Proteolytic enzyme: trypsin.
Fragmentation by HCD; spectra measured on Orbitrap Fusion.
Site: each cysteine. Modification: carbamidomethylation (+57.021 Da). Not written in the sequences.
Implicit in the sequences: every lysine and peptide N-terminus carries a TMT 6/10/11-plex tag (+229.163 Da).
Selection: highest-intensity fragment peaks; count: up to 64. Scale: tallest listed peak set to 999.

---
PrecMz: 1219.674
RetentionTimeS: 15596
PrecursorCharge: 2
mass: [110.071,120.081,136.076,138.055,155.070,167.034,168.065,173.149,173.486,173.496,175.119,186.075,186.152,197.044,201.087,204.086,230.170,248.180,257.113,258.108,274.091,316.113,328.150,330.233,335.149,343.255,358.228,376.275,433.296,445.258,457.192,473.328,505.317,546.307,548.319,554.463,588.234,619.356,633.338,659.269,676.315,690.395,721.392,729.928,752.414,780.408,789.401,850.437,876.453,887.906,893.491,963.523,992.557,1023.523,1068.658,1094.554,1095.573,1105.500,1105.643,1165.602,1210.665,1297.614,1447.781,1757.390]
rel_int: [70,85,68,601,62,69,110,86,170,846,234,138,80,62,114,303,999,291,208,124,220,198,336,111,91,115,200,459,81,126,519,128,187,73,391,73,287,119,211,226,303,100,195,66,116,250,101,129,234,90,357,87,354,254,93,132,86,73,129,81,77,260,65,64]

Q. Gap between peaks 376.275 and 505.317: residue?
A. The spacing of 129.042 matches glutamate (E), whose residue mass is 129.043.

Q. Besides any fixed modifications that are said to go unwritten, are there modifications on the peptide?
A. No reportable modification.

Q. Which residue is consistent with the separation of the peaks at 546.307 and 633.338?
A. Gap 87.031: serine (S), residue mass 87.032.

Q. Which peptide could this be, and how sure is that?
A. {"QSTSFLVLQEILESEEK": 0.99}

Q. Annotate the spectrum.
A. 376.28 y1 | 505.32 y2 | 721.39 y4 | 850.44 y5 | 963.52 y6 | 358.23 b1 | 445.26 b2 | 546.31 b3 | 633.34 b4 | 780.41 b5 | 893.49 b6 | 992.56 b7 | 1105.64 b8 | 330.23 a1 | 752.41 a5 | 1210.67 precursor-H2O²⁺ | 120.08 immonium F | 230.17 intact tag

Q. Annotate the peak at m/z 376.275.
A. m/z 376.275 corresponds to y1, i.e. the last residue (K), charge 1+.

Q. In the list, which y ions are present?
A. y1, y2, y4, y5 and y6.

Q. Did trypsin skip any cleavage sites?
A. None present.